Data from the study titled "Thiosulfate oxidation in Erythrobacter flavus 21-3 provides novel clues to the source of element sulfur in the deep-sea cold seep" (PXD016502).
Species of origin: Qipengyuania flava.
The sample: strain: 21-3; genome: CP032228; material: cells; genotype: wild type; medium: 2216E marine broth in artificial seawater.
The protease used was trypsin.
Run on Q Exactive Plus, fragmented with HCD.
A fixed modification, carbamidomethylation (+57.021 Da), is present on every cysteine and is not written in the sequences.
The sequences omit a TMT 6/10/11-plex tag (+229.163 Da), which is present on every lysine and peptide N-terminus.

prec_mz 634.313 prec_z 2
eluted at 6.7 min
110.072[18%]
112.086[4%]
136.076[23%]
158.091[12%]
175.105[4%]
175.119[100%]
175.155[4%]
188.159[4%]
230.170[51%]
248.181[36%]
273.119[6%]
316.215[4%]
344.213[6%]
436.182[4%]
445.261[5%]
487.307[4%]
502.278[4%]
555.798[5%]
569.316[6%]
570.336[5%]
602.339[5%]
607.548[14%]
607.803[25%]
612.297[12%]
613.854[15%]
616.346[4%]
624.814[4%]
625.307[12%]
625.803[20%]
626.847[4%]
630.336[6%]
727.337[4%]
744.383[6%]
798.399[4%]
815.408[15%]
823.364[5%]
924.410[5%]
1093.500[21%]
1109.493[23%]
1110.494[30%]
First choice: NTGQGGAYDR
Reliability: 0.99
Elemental formula: C49[13C]4H83N16[15N]O19; Explained intensity: 59%; Residues whose order the peaks leave open: Y8-D9
Explained peaks: y1 +R 175.12, y8 823.36, y9 +T 924.41, b1 +N 344.21, b2 +T 445.26, b3 +G 502.28, b4 +Q 630.34, b6 +GG 744.38, b7 +A 815.41, b9 +YD 1093.50, y1-NH3 158.09, y2-NH3 273.12, y3-NH3 436.18, b7-NH3 798.40, a1 316.22, a4 602.34, precursor-H2O++ 625.31, precursor-NH3++ 625.80, immonium R-NH3 112.09, immonium Y 136.08, tag ion 230.17